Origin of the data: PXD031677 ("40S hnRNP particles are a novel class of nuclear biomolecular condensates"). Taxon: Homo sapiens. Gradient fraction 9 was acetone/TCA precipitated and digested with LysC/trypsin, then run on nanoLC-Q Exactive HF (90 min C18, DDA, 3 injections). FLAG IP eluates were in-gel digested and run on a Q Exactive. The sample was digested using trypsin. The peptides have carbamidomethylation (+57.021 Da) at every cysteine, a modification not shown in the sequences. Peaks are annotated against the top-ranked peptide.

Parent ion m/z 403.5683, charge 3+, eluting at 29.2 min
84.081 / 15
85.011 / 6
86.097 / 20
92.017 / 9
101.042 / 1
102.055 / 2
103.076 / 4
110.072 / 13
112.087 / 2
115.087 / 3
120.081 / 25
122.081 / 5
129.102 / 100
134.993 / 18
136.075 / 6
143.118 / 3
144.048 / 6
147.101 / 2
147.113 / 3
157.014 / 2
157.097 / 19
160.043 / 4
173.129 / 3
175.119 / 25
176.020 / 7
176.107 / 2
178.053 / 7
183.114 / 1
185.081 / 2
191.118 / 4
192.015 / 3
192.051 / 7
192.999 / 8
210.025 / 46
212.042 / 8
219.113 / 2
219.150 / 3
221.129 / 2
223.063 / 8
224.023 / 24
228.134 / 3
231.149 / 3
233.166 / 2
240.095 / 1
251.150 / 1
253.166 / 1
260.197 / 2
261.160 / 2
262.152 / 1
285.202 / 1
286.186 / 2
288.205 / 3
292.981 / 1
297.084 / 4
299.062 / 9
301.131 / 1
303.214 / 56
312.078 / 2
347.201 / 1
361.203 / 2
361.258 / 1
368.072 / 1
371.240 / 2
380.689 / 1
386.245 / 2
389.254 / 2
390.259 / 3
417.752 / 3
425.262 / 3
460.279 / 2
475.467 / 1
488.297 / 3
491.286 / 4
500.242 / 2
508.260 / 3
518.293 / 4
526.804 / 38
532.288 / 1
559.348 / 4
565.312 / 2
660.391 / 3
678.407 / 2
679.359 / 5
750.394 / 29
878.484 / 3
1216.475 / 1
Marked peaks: 175.119 = y1; 303.214 = y2; 565.312 = y4; 417.752 = y6^2; 491.286 = y7^2; 526.804 = y8^2; 157.097 = b2; 228.134 = b3; 285.202 = y2-H2O; 286.186 = y2-NH3; 518.293 = y8-NH3^2; 129.102 = a2; 191.118 = int. AF-CO; 219.113 = int. AF; 233.166 = int. FI-CO; 261.160 = int. FI; 488.297 = int. AFIR; 532.288 = int. IRFD; 84.081 = imm K-NH3; 86.097 = imm L/I; 112.087 = imm R-NH3; 120.081 = imm F
Top candidate: GVAFIRFDKR
Probability: 0.99
Chemical formula: C56H89N17O13
Precursor mass error: +0.4 ppm
Intensity explained: 51%
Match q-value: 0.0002
Protein match: ELAV-like protein 1 (ELAVL1, Q15717)
Residues: 148-157
Residues whose order the peaks leave open: G1-V2, I5-R6, F7-D8